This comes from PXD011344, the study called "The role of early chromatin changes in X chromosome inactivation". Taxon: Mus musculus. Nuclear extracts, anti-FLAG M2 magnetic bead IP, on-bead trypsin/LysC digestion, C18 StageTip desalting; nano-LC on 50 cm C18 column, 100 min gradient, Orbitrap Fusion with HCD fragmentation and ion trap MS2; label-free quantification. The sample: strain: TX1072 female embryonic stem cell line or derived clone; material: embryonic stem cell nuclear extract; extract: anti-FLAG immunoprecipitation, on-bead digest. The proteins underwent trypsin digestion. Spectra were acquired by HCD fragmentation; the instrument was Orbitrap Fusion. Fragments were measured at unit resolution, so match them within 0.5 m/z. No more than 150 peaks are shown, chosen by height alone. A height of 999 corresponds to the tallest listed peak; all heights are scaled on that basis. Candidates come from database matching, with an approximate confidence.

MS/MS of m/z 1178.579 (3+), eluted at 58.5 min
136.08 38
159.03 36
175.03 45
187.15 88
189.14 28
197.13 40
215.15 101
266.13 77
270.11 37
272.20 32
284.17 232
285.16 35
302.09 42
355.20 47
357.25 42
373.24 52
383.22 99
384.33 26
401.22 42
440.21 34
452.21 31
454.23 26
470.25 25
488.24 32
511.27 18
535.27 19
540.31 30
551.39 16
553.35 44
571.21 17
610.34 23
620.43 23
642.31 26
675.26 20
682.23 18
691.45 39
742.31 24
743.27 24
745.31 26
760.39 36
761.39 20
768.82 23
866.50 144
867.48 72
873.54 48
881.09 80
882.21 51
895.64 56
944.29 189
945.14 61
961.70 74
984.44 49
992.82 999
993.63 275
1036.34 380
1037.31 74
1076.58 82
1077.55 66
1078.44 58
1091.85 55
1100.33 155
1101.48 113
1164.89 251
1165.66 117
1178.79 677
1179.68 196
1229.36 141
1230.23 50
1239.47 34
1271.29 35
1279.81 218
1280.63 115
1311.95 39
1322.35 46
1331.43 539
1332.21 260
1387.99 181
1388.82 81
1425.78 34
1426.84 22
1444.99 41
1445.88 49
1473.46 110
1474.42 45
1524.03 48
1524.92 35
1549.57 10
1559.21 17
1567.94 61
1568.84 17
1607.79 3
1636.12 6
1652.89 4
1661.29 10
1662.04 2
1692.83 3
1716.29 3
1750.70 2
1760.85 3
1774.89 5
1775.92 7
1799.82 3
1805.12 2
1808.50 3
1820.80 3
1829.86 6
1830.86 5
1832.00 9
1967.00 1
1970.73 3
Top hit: ITSVSTGNLCTEEQSPPPRPEAYPIPTQTYTR
Probability: 0.99
Calculated mass: 3532.7144 Da | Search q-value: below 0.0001 | From protein: Afadin (Afdn, Q9QZQ1) | Taxon: Mus musculus | Neutral mass: 3532.715 Da | Residues whose order the peaks leave open: I1-T2, P18-A22, P24-I25, P26-Q28, T29-T31
Peak labels: y1 175.03 | y4 540.31 | y7 866.50 | y9 1076.58 | y10 1239.47 | y10 2+ 620.43 | y15 2+ 895.64 | y16 2+ 944.29 | y17 2+ 992.82 | y18 2+ 1036.34 | y19 2+ 1100.33 | y20 2+ 1164.89 | y21 2+ 1229.36 | y22 2+ 1279.81 | y23 2+ 1331.43 | y24 2+ 1387.99 | y25 2+ 1444.99 | y26 2+ 1473.46 | y27 2+ 1524.03 | b2 215.15 | b3 302.09 | b4 401.22 | b5 488.24 | b8 760.39 | b9 873.54 | b2-H2O 197.13 | b3-H2O 284.17 | b4-H2O 383.22 | b5-H2O 470.25 | b8-H2O 742.31 | b8-NH3 743.27 | a2 187.15 | a4 373.24 | Y immonium 136.08 | b4-H2O isotope 384.33 | b8 isotope 761.39 | y7 isotope 867.48